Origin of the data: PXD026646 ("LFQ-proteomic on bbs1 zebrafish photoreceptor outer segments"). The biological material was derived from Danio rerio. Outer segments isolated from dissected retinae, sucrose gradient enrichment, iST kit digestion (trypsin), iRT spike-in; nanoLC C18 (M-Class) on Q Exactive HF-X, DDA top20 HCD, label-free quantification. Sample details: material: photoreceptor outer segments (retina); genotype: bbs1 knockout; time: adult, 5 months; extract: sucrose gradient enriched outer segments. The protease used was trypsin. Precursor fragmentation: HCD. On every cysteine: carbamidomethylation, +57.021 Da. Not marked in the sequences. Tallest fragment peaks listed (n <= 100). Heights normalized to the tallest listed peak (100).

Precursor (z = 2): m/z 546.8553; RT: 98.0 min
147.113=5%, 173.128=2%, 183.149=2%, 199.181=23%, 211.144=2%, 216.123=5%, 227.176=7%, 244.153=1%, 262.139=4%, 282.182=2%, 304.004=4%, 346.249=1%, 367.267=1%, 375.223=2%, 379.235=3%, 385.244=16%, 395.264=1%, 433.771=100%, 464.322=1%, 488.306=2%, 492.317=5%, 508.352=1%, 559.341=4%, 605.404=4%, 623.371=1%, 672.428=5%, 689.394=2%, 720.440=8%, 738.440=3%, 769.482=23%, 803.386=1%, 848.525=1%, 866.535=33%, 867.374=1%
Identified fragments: 147.113 (y1 +K); 262.139 (y2 +D); 375.223 (y3 +L); 488.306 (y4 +I); 559.341 (y5 +A); 672.428 (y6 +L); 769.482 (y7 +P); 385.244 (y7^2); 866.535 (y8 +P); 433.771 (y8^2); 227.176 (b2 +LL); 605.404 (b6); 848.525 (y8-H2O); 199.181 (a2); 183.149 (internal-LP-CO); 211.144 (internal-LP); 282.182 (internal-PLA); 379.235 (internal-PPLA); 395.264 (internal-PLAI); 492.317 (internal-PPLAI); 508.352 (internal-PLAIL)
Matches:
- LLPPLAILDK 0.99
Mods: none
Theoretical neutral mass: 1091.6954 Da
Backbone bonds with an ion: 8 of 9
Source protein: Coxsackievirus and adenovirus receptor homolog (cxadr, Q90Y50)
Taxon: Danio rerio
Stretches of unproven order: none